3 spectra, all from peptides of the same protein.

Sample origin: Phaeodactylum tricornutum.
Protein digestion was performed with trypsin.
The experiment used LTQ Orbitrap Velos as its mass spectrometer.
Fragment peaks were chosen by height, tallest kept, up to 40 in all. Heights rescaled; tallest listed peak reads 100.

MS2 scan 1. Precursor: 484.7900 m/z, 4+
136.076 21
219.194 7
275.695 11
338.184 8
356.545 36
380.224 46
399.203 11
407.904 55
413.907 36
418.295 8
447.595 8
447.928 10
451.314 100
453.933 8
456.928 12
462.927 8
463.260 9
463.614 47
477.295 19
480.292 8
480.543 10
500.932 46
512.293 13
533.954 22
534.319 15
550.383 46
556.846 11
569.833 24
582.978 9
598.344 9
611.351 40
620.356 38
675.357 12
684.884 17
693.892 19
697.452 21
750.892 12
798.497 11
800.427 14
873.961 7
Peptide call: [iTRAQ8plex]-LRQ[Deamidated]LHNATFVK[iTRAQ8plex]
Certainty: 90%
Also possible: [iTRAQ8plex]-LRQLHN[Deamidated]ATFVK[iTRAQ8plex] (5%)
Ion assignments for the leading candidate:
- y1, 451.314
- y2, 550.383
- b7+++, 380.224
- b8-H2O++, 611.351
- b8++, 620.356
- b6+++, 356.545
- b8+++, 413.907
- b7++, 569.833
- y3, 697.452
- b5++, 477.295
- b9++, 693.892
- b9-H2O++, 684.884
- b6++, 534.319
- y2++, 275.695
- y4, 798.497
- prec-H2O++++ iso1, 480.543
- b9+++ iso1, 463.260
- b1, 418.295
- prec-H2O++++, 480.292
- b9+++, 462.927

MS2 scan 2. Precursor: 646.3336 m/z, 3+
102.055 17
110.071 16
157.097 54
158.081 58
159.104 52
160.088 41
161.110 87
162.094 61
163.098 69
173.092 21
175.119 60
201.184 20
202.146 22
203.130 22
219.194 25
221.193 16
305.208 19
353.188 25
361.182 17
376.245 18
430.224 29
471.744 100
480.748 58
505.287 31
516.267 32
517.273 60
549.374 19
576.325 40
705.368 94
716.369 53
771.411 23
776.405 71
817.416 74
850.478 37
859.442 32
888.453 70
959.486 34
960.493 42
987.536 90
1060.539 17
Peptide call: [iTRAQ8plex]-AQ[Deamidated]AEATTAATAQGVADR
Certainty: 99%
Ion assignments:
- y10-NH3++, 471.744
- b4, 705.368
- y8, 817.416
- b5, 776.405
- y9, 888.453
- y1, 175.119
- y5, 517.273
- internal GV, 157.097
- y7, 716.369
- b7-H2O, 960.493
- b3, 576.325
- y10, 959.486
- b6-H2O, 859.442
- b2, 505.287
- internal AT, 173.092
- b1, 376.245
- y11, 1060.539
- immonium E, 102.055
- y3, 361.182

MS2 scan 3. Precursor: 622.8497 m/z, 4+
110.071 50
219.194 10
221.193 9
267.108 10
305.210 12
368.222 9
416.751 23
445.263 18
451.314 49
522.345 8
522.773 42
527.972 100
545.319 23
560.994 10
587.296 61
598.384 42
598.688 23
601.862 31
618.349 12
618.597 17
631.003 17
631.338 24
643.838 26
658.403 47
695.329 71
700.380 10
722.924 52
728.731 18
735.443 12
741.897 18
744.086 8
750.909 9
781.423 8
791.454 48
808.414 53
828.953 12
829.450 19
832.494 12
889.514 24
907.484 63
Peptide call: [iTRAQ8plex]-CTADLVHEIITVGPHFK[iTRAQ8plex]
Certainty: 99%
Ion assignments:
- y11+++, 527.972
- b4, 695.329
- b6, 907.484
- b8++, 587.296
- b5, 808.414
- y10++, 722.924
- immonium H, 110.071
- y1, 451.314
- y11++, 791.454
- y9++, 658.403
- b7++, 522.773
- y2, 598.384
- y8++, 601.862
- b9++, 643.838
- b15+++ iso1, 631.338
- y5, 889.514
- y7++, 545.319
- y13+++, 598.688
- y4++, 416.751
- b13++ iso1, 829.450
- y5++, 445.263
- b11-H2O++, 741.897
- b15+++, 631.003
- prec-NH3++++, 618.597
- y3, 735.443
- b13++, 828.953
- cleaved tag, 305.210
- prec-H2O++++, 618.349
- y4, 832.494
- internal HE, 267.108
- b10++, 700.380
- y12+++, 560.994
- b11++, 750.909
- y3++, 368.222

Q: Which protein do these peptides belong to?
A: 60S ribosomal protein L7 (PTTT1_LOCUS23247, A0A8J9T5X0).

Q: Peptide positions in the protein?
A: AQAEATTAATAQGVADR (20-36), LRQLHNATFVK (103-113), CTADLVHEIITVGPHFK (175-191).

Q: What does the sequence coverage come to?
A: 45 of 239 residues (19%).